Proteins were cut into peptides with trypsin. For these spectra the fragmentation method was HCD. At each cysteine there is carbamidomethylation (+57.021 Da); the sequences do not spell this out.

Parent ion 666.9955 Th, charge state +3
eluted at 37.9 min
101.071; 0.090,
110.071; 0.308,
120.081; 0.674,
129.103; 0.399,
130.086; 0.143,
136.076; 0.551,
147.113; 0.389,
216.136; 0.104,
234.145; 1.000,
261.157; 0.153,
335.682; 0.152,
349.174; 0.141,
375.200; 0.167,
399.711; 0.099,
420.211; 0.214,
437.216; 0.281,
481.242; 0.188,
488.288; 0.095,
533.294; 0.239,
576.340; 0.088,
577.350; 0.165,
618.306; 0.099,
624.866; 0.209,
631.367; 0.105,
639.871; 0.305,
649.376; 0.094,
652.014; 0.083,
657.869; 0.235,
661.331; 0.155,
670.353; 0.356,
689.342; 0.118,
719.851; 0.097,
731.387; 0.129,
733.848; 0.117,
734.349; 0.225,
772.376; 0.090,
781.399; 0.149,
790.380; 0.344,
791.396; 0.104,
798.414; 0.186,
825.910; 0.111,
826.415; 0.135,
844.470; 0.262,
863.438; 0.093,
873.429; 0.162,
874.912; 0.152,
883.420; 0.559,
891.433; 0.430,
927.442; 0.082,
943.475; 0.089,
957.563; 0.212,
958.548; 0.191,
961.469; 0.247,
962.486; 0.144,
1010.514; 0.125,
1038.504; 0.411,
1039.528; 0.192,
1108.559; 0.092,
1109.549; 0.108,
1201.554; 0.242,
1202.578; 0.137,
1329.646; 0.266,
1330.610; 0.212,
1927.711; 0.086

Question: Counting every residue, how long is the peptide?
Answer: Peptide length = 17 residues.

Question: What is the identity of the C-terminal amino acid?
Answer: K (lysine).

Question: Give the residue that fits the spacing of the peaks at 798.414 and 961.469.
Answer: The difference is 163.055, which corresponds to tyrosine (Y), residue mass 163.063.

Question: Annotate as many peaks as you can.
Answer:
y1	147.113
y2	234.145
y3	349.174
y4	420.211
y5	533.294
y6	670.353
y6^2	335.682
y7	798.414
y7^2	399.711
y8	961.469
y8^2	481.242
y9	1108.559
y16^2	943.475
b5	618.306
b6	689.342
b7	790.380
b8	891.433
b9	1038.504
b10	1201.554
b12^2	733.848
b14^2	825.910
b15^2	883.420
y1-H2O	129.103
y1-NH3	130.086
y2-H2O	216.136
b7-H2O	772.376
b8-H2O	873.429
b8-H2O^2	437.216
b15-NH3^2	874.912
a8	863.438
a9	1010.514
imm Q	101.071
imm H	110.071
imm F	120.081
imm Y	136.076
b14^2 isotope	826.415

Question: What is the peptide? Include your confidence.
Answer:
#1 [Acetyl]-ANSRFATTFYQHLADSK: 0.99

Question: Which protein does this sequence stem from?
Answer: Antithrombin-III (SERPINC1, P01008), residues 86 to 102.